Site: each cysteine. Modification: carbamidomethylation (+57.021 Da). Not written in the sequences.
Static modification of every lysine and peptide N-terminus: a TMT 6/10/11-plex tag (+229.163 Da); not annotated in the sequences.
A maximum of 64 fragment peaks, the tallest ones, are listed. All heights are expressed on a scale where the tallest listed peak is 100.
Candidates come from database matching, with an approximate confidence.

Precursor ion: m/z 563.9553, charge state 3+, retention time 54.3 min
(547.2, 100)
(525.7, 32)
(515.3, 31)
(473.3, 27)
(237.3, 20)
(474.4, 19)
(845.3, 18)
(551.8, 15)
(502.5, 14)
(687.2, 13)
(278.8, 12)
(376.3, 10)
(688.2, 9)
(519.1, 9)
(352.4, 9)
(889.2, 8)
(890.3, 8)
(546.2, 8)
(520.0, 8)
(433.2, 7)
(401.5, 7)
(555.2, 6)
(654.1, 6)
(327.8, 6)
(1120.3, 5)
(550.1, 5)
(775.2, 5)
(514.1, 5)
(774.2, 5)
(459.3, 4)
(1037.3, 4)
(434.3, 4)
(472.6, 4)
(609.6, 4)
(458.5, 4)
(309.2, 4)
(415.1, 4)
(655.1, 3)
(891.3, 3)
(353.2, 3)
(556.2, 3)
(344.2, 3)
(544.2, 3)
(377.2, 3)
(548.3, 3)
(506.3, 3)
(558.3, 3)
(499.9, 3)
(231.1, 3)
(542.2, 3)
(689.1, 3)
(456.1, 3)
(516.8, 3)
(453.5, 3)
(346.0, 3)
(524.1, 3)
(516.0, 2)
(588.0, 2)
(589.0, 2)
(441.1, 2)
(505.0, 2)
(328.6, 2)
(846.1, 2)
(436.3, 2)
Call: QETVSDFT(ph)PK
P(correct): 0.98
Mods: phosphorylation on T8 | Formula: C66[13C]8H119N14[15N]2O26P | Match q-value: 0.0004 | Source protein: Pre-mRNA-processing factor 40 homolog A (Prpf40a, Q9R1C7) | Stretches of unproven order: Q1-T3
Ion assignments: 473.3 y2, 237.3 y2²⁺, 551.8 y7²⁺, 502.5 y6²⁺ or y7-H3PO4²⁺, 687.2 b4, 278.8 y3-H3PO4²⁺, 376.3 y1, 519.1 b7²⁺, 352.4 y4-H3PO4²⁺, 889.2 b6, 654.1 y3, 774.2 b5, 458.5 y5²⁺, 655.1 y3 iso1, 377.2 y1 iso1

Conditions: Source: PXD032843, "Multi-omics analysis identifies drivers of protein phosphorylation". Species of origin: Mus musculus. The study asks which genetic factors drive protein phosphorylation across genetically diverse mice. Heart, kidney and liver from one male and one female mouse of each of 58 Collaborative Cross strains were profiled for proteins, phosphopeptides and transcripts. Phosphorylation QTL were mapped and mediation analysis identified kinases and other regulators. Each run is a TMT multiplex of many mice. The enzyme used for digestion was trypsin. The peptide ions were fragmented by CID. Low-resolution MS/MS; allow 0.5 m/z on fragment masses.